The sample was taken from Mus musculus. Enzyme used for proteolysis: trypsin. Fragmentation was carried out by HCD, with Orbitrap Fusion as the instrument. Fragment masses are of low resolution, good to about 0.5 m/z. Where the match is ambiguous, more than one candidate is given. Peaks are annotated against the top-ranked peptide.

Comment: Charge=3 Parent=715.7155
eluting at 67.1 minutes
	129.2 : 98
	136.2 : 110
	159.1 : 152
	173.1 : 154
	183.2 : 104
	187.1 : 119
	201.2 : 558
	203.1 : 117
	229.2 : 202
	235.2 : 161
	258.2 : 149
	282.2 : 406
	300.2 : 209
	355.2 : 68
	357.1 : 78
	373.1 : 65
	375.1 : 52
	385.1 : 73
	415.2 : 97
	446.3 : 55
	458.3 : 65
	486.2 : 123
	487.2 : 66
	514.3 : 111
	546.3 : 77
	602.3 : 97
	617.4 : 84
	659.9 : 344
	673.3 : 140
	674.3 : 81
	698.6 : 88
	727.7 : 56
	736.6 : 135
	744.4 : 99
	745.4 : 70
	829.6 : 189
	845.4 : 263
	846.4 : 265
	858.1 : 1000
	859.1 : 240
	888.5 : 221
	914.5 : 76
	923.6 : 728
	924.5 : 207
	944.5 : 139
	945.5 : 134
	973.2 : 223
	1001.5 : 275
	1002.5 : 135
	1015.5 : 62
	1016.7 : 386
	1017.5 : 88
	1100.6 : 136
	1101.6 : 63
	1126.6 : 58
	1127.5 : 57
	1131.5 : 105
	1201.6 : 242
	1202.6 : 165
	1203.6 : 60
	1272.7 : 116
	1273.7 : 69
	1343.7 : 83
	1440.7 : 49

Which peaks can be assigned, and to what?
y4 546.3
y5 +A 617.4
y8 +ATV 888.5
y9 +L 1001.5
y10 +V 1100.6
y11 +T 1201.6
y12 +A 1272.7
y13 +A 1343.7
y14++ +Q 736.6
y16++ +GE 829.6
y17++ +G 858.1
y18++ +M 923.6
y19++ +V 973.2
y20++ +S 1016.7
b2 +IS 201.2
b3 +V 300.2
b10 944.5
y2-NH3 258.2
y3-NH3 373.1
y18-H2O++ 914.5
b2-H2O 183.2
b3-H2O 282.2
b11-H2O++ 514.3
b12-H2O 1126.6
a2 173.1
a9 845.4
y9 iso1 1002.5
y10 iso1 1101.6
y11 iso1 1202.6
y12 iso1 1273.7

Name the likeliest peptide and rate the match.
ISVMGGEQAATVLATVARDQK
Chance of being right: 0.99

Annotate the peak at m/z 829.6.
m/z 829.6, ion y16++, the last 16 residues (GEQAATVLATVARDQK), charge 2+.

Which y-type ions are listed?
y4, y5, y8, y9, y10, y11, y12, y13, y14, y16, y17, y18, y19 and y20.

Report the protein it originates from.
Methylcrotonoyl-CoA carboxylase beta chain, mitochondrial (Mccc2, Q3ULD5), residues 470 to 490.